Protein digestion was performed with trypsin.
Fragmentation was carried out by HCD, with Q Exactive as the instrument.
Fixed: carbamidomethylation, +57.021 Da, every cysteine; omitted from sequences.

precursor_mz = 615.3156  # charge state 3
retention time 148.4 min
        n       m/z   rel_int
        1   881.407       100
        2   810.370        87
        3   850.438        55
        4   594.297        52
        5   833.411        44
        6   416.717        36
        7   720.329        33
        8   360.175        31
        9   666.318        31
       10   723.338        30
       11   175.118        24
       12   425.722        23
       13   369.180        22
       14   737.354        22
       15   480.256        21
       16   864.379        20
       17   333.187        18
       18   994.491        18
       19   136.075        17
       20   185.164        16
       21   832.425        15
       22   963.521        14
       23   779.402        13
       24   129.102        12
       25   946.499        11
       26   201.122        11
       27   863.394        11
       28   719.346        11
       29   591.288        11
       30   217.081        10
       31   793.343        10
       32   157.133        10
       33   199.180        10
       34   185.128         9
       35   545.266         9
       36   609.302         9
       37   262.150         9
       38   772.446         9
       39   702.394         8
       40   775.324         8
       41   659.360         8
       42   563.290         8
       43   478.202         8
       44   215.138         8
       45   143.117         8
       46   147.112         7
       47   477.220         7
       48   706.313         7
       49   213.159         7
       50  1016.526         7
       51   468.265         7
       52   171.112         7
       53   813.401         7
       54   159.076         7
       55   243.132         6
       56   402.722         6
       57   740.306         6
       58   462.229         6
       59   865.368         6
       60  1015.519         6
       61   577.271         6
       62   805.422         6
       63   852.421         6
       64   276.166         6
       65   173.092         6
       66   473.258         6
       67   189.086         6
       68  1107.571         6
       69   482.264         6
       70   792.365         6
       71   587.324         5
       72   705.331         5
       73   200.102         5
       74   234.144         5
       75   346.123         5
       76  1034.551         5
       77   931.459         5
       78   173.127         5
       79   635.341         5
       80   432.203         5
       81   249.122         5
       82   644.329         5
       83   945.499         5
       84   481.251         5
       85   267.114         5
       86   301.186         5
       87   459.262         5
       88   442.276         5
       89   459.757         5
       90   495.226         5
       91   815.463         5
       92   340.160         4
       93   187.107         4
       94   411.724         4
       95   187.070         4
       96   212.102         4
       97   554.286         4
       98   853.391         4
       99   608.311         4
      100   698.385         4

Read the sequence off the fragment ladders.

Precursor: m/z 615.3156; charge: 3+; neutral mass: 1842.925 Da.

y ladder, read from the C-terminal end, beginning with water plus a proton (19.018):
y1 175.118: +156.100 = R
y2 262.150: +87.032 = S
y3 333.187: +71.037 = A
y4 480.256: +147.069 = F
y5 594.297: +114.041 = N
y6 723.338: +129.041 = E
y7 810.370: +87.032 = S
y8 881.407: +71.037 = A
y9 994.491: +113.084 = L/I
y10 1107.571: +113.080 = L/I
Remaining mass between the last y ion and MH+: 736.36 = a gap, left open

b series, N-terminal end first, starting from the mass of a proton (1.007):
b ion 495.226: +494.219 = a gap, left open
b ion 608.311: +113.085 = L/I
b ion 737.354: +129.043 = E
b ion 850.438: +113.084 = L/I
b ion 963.521: +113.083 = L/I
b ion 1034.551: +71.030 = A

The steps fix [494.219 Da]LELLASENFASR, where a mass stands for residues that they leave open. Mass does not tell L from I, so L stands for either.

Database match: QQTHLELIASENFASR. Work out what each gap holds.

494.219: QQTH, 494.224 by calculation
Its calculated mass is 1842.922 Da, and the precursor gives 1842.925.

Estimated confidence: 99%
Marked peaks: 175.118: y1; 262.150: y2; 333.187: y3; 480.256: y4; 594.297: y5; 723.338: y6; 810.370: y7; 881.407: y8; 994.491: y9; 1107.571: y10; 554.286: y10²⁺; 495.226: b4; 608.311: b5; 737.354: b6; 369.180: b6²⁺; 850.438: b7; 425.722: b7²⁺; 963.521: b8; 482.264: b8²⁺; 1034.551: b9; 577.271: y5-NH3; 705.331: y6-H2O; 706.313: y6-NH3; 792.365: y7-H2O; 793.343: y7-NH3; 863.394: y8-H2O; 864.379: y8-NH3; 432.203: y8-H2O²⁺; 340.160: b3-H2O; 477.220: b4-H2O; 478.202: b4-NH3; 591.288: b5-NH3; 719.346: b6-H2O; 720.329: b6-NH3; 360.175: b6-H2O²⁺; 832.425: b7-H2O; 833.411: b7-NH3; 416.717: b7-H2O²⁺; 946.499: b8-NH3; 473.258: b8-H2O²⁺; 609.302: prec-H2O³⁺; 157.133: internal-IA-CO; 159.076: internal-AS; 185.128: internal-IA; 189.086: internal-SE-CO; 215.138: internal-LE-CO; 217.081: internal-SE; 243.132: internal-LE